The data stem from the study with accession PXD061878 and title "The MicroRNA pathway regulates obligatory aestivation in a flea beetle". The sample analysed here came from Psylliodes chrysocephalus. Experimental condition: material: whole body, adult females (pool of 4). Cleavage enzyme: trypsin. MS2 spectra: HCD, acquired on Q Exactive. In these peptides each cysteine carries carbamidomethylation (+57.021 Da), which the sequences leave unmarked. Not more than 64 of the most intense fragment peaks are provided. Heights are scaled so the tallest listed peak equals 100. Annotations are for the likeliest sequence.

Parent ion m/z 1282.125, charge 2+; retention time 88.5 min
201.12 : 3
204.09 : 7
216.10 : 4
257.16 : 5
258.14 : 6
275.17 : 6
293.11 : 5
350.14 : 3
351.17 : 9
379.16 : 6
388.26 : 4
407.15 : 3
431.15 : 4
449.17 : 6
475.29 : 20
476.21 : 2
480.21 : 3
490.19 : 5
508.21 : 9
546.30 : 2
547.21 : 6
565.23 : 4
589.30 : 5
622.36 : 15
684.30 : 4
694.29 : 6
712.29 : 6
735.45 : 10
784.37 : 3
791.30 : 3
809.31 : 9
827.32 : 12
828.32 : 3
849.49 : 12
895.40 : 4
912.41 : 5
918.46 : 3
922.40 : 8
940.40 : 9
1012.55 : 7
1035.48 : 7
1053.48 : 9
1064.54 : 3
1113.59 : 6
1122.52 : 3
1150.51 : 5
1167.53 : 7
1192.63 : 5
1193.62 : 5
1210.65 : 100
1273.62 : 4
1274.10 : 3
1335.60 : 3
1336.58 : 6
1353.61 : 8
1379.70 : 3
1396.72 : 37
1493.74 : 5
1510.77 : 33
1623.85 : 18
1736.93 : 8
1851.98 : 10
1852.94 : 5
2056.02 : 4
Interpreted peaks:
| m/z | ion |
|---|---|
| 275.17 | y2 +QK |
| 388.26 | y3 +L |
| 475.29 | y4 +S |
| 622.36 | y5 +F |
| 735.45 | y6 +L |
| 849.49 | y7 +N |
| 1012.55 | y8 +Y |
| 1113.59 | y9 +T |
| 1210.65 | y10 +P |
| 1396.72 | y11 +W |
| 1510.77 | y12 +N |
| 1623.85 | y13 +L |
| 1736.93 | y14 +L |
| 1851.98 | y15 +D |
| 2056.02 | y17 +GF |
| 216.10 | b3 +TGG |
| 379.16 | b4 +Y |
| 508.21 | b5 +E |
| 565.23 | b6 +G |
| 712.29 | b7 +F |
| 827.32 | b8 +D |
| 940.40 | b9 +L |
| 1053.48 | b10 +L |
| 1167.53 | b11 +N |
| 1353.61 | b12 +W |
| 257.16 | y2-18 |
| 258.14 | y2-17 |
| 1192.63 | y10-18 |
| 1193.62 | y10-17 |
| 1379.70 | y11-17 |
| 1493.74 | y12-17 |
| 490.19 | b5-18 |
| 547.21 | b6-18 |
| 694.29 | b7-18 |
| 809.31 | b8-18 |
| 922.40 | b9-18 |
| 1035.48 | b10-18 |
| 1150.51 | b11-17 |
| 1335.60 | b12-18 |
| 1336.58 | b12-17 |
| 351.17 | a4 |
| 480.21 | a5 |
| 684.30 | a7 |
| 912.41 | a9 |
| 1273.62 | parent-17^2 |
| 201.12 | internal-SL |
| 293.11 | internal-YE |
| 350.14 | internal-GYE |
| 407.15 | internal-GGYE |
| 449.17 | internal-EGFD |
| 476.21 | internal-PTYN |
| 589.30 | internal-PTYNL |
Top candidate: TGGYEGFDLLNWPTYNLFSLQK
Conf.: confident, 99%
Modified residues: none; Theoretical neutral mass: 2562.2431 Da; Intensity explained: 92%; Bonds covered: 18 of 21; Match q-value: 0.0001; Protein: UDP-glucuronosyltransferase (PSYICH_LOCUS2953, A0A9P0CLC4); Position in protein: 74-95; Precursor neutral mass: 2562.235 Da; Stretches of unproven order: T1-G3, Q21-K22